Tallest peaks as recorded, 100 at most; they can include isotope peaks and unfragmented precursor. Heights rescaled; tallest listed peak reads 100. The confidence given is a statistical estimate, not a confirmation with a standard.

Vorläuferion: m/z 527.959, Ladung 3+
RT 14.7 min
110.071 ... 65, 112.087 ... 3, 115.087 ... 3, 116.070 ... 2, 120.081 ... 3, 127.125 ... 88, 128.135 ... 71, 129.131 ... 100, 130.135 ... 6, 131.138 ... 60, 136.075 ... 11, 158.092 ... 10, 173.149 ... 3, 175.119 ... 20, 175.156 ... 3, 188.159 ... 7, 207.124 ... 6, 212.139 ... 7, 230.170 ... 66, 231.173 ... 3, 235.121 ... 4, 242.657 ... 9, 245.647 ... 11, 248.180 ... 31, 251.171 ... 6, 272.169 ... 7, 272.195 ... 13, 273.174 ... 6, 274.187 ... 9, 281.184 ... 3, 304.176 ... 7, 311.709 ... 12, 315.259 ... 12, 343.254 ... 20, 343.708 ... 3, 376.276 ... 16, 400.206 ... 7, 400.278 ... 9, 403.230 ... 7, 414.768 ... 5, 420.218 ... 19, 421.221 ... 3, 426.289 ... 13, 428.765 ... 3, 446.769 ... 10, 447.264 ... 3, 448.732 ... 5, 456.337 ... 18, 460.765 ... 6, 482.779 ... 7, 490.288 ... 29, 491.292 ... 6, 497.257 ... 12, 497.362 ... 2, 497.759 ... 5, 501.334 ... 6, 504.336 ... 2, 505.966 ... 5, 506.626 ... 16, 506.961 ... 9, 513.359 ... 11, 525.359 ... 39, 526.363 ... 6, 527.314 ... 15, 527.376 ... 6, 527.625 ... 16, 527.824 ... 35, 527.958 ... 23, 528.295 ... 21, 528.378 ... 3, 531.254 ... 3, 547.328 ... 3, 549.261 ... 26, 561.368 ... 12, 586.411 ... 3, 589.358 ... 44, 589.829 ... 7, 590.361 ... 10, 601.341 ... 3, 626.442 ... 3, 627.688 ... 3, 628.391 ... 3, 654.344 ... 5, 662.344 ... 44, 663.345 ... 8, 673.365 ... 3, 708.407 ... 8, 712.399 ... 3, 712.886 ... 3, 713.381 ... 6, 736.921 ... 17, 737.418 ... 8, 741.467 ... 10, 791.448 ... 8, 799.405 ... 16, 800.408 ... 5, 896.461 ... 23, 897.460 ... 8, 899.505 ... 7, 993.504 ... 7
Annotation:
175.12 y1
420.22 y4
549.26 y5
662.34 y6
799.41 y7
400.21 y7++
896.46 y8
448.73 y8++
993.50 y9
497.26 y9++
343.25 b1
490.29 b2
589.36 b3
460.77 b6++
158.09 y1-NH3
531.25 y5-H2O
426.29 b2-CH4SO
525.36 b3-CH4SO
315.26 a1
561.37 a3
506.63 parent-CH4SO+++
527.96 parent+++
207.12 internal PH-CO
235.12 internal PH
110.07 H immonium
112.09 R-NH3 immonium
230.17 whole tag
127.13 reporter ion
128.14 reporter ion
129.13 reporter ion
130.14 reporter ion
131.14 reporter ion
231.17 whole tag isotope
421.22 y4 isotope
491.29 b2 isotope
497.76 y9++ isotope
506.96 parent-CH4SO+++ isotope
526.36 b3-CH4SO isotope
528.30 parent+++ isotope
590.36 b3 isotope
663.35 y6 isotope
800.41 y7 isotope
897.46 y8 isotope
Matches:
* [+229.1629]-IM[+15.9949]VPPHIESGTR - 0.99
Chemical formula: C66[13C]4H117N18[15N]O20S | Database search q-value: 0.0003 | Source protein: Elongation factor P (efp, A0A222EWC6) | Residues: 161-172 | Species: Qipengyuania flava | Stretches of unproven order: S9-T11

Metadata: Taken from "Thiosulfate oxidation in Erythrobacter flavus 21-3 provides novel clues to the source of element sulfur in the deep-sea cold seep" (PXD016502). Source organism: Qipengyuania flava. The study asks how the cold-seep bacterium Erythrobacter flavus 21-3, which lacks the Sox complex, oxidises thiosulfate and makes zero-valent sulfur. TMT proteomics compared cells grown in 2216E medium with or without 40 mM thiosulfate, harvested at 18 h and 36 h, in three biological replicates. Candidate genes were then tested with knockout mutants. Conditions of this sample: strain: 21-3; genome: CP032228; material: cells; genotype: wild type; medium: 2216E marine broth in artificial seawater. The proteins underwent trypsin digestion. Instrument used: Q Exactive Plus. Fragmentation used: HCD.